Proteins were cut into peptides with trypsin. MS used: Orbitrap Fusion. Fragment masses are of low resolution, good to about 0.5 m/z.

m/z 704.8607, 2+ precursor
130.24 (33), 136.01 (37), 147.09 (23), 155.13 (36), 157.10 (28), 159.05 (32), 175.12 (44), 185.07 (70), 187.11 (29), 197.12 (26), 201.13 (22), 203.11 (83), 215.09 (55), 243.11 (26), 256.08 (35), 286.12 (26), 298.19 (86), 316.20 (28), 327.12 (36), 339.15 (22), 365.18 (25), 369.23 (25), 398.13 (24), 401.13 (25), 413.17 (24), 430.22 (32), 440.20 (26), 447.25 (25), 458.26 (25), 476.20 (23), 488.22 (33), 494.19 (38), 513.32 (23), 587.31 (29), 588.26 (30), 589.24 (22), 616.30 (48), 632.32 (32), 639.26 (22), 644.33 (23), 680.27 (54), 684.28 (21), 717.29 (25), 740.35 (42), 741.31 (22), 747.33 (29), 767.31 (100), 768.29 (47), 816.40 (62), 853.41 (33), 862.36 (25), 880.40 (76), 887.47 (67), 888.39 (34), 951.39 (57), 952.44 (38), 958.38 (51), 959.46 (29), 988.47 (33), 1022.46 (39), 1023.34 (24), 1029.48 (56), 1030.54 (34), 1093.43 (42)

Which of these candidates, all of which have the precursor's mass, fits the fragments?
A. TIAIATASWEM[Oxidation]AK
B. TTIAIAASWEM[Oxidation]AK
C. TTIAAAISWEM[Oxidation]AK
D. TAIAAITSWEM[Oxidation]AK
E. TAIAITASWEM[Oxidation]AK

C (TTIAAAISWEM[Oxidation]AK). For the b and y ions, the match counts are 7 for A, 9 for B, 13 for C, 6 for D and 6 for E.

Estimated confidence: 99%
Peak identities:
y1	147.09
y3	365.18
y4	494.19
y5	680.27
y6	767.31
y7	880.40
y8	951.39
y9	1022.46
y10	1093.43
b2	203.11
b3	316.20
b5	458.26
y2-NH3	201.13
y7-H2O	862.36
b2-H2O	185.07
b3-H2O	298.19
b4-H2O	369.23
b5-H2O	440.20
a2	175.12
a5	430.22
y4-H2O or y8++	476.20
imm(W)	159.05
y6 13C	768.29
y8 13C	952.44
y9 13C	1023.34